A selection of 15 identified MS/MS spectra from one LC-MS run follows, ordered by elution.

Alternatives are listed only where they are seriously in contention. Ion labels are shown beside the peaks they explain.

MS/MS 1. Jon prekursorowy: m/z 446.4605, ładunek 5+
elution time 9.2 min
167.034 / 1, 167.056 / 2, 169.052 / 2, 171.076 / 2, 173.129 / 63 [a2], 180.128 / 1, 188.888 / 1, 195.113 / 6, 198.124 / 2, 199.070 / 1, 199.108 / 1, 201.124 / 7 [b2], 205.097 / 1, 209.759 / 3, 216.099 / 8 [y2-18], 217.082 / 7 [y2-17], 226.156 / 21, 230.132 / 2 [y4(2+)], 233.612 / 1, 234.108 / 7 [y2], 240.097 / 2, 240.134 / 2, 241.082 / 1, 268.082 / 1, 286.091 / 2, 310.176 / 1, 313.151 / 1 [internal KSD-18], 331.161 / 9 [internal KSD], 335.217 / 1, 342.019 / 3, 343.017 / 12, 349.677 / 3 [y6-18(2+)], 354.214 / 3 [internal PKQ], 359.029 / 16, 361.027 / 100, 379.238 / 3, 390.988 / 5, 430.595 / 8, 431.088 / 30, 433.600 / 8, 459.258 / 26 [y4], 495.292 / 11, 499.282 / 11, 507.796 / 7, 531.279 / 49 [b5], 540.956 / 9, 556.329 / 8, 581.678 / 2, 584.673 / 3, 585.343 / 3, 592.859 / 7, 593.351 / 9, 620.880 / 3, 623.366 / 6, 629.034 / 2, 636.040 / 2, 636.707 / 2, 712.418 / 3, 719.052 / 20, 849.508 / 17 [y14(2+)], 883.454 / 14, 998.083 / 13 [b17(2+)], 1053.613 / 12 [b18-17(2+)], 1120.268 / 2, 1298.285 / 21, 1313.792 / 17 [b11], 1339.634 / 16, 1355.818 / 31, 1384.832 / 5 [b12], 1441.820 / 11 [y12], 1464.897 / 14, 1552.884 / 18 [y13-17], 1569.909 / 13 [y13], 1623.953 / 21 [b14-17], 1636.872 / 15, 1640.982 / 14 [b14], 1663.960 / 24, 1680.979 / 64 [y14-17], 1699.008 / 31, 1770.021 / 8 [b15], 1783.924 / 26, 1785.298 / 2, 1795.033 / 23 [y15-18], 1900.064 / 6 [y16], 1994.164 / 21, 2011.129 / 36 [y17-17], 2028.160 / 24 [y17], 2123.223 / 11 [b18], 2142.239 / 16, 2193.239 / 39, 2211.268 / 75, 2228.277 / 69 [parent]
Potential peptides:
1. SLKSDKKRKLEAKQEPKQS 0.98

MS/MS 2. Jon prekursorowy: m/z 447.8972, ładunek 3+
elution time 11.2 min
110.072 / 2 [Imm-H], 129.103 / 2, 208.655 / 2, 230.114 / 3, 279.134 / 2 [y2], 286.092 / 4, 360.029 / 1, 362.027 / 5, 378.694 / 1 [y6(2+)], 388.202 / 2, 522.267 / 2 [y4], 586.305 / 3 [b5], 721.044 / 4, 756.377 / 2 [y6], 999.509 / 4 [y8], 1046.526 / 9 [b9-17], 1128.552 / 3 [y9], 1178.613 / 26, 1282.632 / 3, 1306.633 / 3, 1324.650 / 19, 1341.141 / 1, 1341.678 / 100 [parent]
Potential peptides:
1. GRESRPHSRPY 0.90

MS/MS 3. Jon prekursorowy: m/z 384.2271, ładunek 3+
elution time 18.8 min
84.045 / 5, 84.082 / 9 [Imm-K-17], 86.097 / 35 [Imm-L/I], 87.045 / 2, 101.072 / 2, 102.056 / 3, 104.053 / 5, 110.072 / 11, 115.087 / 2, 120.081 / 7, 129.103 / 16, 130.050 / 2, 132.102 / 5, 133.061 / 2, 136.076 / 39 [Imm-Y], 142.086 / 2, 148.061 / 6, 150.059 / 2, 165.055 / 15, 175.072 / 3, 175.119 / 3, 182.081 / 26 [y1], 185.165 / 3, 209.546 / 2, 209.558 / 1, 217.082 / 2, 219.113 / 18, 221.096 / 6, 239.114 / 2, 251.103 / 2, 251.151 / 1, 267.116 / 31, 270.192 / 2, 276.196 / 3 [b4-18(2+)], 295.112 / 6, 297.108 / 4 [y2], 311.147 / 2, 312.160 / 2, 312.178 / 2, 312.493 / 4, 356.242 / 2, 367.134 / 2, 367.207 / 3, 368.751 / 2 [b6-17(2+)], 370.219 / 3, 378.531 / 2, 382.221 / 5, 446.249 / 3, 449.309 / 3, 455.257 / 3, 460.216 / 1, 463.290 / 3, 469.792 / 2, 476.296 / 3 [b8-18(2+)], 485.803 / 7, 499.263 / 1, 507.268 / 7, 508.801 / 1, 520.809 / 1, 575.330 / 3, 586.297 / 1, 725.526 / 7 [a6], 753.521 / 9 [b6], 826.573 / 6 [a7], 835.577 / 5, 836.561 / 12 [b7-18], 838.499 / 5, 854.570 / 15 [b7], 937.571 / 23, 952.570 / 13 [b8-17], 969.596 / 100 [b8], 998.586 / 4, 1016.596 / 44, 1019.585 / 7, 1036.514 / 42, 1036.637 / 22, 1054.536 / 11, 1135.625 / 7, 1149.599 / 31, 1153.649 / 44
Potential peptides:
1. RRKKALTDY 0.85

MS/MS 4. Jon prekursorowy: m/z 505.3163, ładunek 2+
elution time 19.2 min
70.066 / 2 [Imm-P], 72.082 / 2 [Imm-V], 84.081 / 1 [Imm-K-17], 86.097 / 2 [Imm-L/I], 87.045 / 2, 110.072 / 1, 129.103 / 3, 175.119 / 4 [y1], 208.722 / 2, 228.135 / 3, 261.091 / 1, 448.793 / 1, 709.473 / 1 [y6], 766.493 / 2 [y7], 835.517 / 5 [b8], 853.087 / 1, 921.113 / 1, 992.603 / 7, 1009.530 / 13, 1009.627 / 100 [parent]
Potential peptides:
1. SRGPLPVKR 0.90

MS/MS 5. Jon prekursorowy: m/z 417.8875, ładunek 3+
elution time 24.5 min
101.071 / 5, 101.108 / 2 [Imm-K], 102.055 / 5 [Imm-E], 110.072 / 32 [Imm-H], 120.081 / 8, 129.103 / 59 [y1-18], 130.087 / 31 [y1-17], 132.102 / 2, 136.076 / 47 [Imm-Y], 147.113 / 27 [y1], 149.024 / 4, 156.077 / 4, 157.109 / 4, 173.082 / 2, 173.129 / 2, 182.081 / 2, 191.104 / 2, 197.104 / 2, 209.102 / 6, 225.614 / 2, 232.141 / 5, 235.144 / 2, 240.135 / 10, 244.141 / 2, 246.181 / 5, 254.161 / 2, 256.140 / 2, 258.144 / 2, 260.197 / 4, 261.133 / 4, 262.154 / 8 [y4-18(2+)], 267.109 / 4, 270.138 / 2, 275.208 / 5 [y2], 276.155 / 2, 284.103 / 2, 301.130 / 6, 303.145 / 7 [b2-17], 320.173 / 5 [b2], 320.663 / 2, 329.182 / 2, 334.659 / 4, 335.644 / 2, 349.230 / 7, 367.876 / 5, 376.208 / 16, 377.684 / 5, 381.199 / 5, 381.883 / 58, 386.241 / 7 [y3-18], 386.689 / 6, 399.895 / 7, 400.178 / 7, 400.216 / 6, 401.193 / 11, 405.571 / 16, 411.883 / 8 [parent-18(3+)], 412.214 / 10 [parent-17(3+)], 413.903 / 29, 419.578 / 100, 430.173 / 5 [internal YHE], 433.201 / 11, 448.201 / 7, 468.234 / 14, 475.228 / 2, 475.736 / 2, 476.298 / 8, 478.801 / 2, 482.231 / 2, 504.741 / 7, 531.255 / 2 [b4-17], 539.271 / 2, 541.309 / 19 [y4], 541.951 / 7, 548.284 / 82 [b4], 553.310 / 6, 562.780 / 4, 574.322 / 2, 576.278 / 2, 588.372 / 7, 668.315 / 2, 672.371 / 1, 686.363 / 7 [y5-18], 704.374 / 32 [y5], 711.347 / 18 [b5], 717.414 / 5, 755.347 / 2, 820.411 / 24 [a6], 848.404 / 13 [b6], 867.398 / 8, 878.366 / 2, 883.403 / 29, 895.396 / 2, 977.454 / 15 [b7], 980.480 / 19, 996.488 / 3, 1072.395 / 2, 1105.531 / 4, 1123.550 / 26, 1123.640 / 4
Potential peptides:
1. YRLDYHEKK 0.99

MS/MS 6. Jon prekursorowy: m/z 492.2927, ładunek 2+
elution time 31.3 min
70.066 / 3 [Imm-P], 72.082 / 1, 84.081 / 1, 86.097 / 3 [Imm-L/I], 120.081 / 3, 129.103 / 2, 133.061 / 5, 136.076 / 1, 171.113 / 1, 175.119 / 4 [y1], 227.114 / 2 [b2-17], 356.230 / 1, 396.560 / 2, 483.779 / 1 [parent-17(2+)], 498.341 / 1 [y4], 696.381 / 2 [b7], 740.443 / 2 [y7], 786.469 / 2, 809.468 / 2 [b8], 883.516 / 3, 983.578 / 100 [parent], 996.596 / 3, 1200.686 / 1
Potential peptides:
1. SRNGAPLLR 0.90

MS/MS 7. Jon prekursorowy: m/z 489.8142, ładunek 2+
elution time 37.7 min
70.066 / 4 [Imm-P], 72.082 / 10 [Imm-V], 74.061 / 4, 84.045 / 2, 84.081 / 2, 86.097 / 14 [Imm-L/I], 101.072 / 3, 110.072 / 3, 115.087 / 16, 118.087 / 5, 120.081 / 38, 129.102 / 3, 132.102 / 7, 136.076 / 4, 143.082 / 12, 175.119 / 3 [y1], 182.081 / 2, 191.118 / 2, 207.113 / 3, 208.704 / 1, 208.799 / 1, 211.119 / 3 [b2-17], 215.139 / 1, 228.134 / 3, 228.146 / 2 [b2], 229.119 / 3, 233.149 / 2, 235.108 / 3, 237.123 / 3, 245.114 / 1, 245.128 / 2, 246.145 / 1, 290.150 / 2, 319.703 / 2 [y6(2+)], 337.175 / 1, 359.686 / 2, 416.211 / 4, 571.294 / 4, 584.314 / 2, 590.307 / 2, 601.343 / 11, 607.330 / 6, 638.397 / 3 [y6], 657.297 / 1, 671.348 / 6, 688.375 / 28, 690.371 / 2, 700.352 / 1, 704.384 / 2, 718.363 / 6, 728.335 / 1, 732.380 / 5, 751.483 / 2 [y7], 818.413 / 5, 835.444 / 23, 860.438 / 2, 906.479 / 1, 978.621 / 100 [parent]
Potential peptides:
1. ARIPPVAVR 0.90

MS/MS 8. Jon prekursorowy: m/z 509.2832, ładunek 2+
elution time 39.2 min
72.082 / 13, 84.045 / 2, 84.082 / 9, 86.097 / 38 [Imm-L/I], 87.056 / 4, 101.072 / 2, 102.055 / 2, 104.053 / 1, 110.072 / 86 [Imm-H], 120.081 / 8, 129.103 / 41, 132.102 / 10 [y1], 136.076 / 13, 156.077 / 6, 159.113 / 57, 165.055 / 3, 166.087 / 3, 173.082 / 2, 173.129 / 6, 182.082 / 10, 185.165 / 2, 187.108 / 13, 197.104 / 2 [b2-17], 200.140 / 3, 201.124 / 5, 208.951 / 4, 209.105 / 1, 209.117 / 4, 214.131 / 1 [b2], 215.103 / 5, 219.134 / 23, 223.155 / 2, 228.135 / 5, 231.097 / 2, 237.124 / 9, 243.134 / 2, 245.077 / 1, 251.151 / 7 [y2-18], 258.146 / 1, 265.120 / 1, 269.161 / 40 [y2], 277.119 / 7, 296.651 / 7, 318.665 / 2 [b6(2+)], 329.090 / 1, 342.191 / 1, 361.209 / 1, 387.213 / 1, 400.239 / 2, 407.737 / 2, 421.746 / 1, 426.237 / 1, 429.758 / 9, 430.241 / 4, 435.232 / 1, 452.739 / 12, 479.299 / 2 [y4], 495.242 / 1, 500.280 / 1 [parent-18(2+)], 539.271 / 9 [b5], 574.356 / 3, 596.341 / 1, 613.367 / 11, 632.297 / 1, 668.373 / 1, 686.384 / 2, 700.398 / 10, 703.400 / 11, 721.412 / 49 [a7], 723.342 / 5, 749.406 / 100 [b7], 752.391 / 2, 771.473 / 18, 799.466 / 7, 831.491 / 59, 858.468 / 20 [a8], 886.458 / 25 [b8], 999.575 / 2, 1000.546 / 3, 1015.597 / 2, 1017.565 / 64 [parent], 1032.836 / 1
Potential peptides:
1. GRHSTPLHL 0.90

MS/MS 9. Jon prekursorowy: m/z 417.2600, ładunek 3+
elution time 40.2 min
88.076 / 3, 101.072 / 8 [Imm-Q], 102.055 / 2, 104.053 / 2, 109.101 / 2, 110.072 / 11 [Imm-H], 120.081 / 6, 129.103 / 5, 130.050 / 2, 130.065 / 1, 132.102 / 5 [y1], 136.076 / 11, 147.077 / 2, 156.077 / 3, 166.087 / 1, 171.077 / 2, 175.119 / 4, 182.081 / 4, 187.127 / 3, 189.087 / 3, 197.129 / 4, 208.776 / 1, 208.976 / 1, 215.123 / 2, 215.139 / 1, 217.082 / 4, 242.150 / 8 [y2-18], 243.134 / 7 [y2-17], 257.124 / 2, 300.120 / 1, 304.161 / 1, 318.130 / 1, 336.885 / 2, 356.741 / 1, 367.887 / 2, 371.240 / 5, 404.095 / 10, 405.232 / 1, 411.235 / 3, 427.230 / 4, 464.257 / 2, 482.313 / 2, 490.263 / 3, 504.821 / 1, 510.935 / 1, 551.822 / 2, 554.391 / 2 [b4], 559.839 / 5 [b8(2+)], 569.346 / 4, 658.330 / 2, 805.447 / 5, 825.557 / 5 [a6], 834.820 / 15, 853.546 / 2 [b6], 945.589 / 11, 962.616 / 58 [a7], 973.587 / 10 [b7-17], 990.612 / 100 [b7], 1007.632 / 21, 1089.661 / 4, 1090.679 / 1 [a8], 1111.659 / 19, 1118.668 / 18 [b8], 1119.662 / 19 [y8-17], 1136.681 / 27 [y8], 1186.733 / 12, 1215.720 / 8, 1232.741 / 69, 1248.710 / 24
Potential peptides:
1. LRKRWIHQL 0.99

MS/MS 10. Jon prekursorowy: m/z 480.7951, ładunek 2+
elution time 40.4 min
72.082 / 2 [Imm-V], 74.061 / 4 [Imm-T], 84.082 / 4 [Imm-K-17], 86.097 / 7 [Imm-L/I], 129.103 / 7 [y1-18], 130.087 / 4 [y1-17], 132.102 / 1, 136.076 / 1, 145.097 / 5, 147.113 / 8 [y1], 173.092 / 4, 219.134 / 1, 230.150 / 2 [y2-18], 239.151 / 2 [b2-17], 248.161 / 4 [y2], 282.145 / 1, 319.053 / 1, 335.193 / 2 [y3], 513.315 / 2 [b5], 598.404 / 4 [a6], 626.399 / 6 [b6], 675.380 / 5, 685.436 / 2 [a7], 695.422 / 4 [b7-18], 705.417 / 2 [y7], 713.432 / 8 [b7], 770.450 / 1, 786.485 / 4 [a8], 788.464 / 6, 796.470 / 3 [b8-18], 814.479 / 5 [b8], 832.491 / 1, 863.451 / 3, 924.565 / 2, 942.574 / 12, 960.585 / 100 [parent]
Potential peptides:
1. VRLGSLSTK 0.99

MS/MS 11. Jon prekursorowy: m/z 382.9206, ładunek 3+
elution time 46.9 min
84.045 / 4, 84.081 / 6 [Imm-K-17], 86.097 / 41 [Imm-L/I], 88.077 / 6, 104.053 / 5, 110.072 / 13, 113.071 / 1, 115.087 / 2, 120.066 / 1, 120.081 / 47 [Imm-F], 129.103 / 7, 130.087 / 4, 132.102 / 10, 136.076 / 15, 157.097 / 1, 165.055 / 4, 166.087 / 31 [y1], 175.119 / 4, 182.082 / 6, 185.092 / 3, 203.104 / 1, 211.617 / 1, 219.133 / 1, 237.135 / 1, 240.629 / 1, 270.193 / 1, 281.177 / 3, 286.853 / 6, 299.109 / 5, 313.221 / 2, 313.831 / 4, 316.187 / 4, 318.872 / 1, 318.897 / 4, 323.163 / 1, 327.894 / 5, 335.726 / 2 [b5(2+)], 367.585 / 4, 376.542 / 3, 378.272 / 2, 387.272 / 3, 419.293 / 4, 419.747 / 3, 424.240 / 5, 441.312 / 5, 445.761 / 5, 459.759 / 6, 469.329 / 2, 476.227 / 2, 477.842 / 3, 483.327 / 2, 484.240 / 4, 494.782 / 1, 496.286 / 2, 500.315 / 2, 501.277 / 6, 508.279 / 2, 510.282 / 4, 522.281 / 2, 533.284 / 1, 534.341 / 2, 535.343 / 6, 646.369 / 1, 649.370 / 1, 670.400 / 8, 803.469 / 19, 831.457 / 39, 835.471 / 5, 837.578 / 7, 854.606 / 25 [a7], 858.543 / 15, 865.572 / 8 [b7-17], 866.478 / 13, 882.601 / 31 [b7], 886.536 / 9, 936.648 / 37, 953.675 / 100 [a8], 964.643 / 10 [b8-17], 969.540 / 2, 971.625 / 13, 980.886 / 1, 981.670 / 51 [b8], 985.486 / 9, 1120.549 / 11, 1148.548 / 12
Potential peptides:
1. KRTKRLVVF 0.85

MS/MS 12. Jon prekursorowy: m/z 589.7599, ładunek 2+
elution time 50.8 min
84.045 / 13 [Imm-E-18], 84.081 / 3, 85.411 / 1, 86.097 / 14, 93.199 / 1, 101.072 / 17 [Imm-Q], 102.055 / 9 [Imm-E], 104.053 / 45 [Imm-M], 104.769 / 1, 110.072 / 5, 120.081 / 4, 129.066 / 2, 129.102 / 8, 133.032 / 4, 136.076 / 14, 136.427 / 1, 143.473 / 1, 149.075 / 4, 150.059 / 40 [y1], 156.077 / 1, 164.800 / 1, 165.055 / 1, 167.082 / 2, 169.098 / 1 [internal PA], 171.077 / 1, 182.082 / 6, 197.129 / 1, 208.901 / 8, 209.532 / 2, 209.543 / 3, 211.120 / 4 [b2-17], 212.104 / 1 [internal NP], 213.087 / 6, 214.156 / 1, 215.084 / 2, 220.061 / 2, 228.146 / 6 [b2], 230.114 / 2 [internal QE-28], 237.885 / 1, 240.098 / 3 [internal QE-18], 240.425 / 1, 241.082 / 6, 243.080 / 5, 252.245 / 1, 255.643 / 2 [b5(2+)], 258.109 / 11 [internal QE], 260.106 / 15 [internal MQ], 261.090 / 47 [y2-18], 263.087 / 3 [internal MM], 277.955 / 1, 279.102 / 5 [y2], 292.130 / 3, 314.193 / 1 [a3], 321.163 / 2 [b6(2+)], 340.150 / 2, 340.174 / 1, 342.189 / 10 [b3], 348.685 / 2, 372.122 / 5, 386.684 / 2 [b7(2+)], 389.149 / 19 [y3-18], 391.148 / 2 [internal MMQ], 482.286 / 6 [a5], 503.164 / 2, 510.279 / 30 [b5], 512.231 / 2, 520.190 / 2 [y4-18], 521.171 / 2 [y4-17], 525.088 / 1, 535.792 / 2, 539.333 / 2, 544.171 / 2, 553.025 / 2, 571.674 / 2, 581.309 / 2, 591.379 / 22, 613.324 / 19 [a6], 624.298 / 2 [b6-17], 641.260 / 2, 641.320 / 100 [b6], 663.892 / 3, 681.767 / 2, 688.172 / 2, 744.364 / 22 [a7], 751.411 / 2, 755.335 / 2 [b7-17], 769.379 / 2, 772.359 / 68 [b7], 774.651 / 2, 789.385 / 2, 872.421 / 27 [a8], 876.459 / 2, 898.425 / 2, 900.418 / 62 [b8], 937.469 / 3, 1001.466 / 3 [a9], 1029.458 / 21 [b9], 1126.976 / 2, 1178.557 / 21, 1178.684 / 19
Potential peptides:
1. ARNPAMMQEM 0.99

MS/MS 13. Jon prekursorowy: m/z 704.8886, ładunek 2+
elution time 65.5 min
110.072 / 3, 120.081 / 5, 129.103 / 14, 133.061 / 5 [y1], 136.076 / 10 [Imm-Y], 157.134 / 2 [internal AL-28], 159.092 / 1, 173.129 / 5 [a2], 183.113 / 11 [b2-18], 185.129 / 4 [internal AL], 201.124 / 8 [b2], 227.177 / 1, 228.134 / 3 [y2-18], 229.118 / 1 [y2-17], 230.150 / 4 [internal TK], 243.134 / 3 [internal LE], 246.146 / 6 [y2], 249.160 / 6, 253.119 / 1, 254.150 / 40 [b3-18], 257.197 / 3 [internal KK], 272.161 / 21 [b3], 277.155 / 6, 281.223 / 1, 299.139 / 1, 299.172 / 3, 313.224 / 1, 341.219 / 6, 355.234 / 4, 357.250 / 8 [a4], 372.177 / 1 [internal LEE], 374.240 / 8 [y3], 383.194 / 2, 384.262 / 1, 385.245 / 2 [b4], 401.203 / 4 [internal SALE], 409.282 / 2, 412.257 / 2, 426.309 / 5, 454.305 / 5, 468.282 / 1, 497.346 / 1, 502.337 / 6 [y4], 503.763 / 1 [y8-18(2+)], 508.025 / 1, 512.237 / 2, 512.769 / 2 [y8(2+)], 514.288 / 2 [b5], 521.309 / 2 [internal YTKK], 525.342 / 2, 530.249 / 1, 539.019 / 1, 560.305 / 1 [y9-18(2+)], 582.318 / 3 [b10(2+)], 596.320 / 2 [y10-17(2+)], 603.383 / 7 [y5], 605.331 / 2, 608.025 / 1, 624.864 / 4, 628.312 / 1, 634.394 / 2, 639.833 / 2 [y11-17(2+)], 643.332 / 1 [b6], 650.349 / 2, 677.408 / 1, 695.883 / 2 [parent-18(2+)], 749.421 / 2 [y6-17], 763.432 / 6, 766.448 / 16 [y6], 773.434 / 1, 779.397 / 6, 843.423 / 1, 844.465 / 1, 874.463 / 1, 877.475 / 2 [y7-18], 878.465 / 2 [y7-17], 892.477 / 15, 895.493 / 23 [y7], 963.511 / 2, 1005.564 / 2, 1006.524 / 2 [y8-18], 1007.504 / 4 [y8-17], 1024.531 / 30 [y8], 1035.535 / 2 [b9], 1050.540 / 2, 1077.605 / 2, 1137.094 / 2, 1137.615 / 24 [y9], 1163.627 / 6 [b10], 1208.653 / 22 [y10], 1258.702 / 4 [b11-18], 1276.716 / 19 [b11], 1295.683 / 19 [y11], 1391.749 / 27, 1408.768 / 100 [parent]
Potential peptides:
1. LSALEEYTKKLN 0.99

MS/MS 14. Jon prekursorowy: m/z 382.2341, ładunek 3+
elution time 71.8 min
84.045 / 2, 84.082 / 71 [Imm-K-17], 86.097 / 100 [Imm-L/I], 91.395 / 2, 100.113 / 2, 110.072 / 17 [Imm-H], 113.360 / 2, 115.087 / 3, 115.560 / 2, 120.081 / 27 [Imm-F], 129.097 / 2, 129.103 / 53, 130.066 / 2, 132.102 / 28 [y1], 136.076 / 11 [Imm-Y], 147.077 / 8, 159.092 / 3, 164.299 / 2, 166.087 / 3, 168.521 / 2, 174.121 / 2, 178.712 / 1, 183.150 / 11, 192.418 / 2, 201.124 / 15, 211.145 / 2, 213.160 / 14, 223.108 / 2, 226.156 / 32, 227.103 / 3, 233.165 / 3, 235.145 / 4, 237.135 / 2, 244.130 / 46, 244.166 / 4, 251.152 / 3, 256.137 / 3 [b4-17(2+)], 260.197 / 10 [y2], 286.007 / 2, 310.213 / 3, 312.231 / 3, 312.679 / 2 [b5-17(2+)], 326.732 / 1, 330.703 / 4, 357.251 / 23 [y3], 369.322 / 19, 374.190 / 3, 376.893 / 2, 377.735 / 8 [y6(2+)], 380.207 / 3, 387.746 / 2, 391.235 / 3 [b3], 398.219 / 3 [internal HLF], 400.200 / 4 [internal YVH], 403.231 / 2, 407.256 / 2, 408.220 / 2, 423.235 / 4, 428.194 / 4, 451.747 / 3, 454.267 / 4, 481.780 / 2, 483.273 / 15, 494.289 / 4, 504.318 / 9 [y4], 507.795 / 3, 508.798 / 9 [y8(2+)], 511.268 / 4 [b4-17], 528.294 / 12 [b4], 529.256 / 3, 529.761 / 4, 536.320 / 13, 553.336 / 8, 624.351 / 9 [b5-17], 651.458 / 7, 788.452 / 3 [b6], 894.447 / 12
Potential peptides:
1. KYVHLFPKL 0.99

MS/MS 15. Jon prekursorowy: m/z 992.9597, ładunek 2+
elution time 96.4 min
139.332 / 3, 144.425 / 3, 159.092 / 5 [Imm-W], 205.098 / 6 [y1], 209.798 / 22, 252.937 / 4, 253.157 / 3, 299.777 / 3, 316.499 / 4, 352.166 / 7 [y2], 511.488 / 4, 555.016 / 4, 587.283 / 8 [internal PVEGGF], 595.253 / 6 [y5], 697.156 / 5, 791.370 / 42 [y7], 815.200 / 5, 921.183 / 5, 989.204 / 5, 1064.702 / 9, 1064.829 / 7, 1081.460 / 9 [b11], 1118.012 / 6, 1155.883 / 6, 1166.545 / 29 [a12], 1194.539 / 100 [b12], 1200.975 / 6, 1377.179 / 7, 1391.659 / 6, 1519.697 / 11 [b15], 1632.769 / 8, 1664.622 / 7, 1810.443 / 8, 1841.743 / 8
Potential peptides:
1. SDRSGMTTGSTLPVEGGFW 0.90

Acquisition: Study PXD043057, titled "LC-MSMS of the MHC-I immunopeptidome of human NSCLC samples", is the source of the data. Species sampled: Homo sapiens. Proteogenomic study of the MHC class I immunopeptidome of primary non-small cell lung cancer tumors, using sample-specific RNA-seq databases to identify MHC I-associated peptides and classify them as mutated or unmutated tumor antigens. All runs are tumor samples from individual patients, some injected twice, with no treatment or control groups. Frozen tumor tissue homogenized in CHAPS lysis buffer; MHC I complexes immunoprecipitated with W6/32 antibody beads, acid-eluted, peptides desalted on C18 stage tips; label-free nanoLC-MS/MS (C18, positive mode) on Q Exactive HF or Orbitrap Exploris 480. No enzymatic digestion preceded the measurement of these peptides.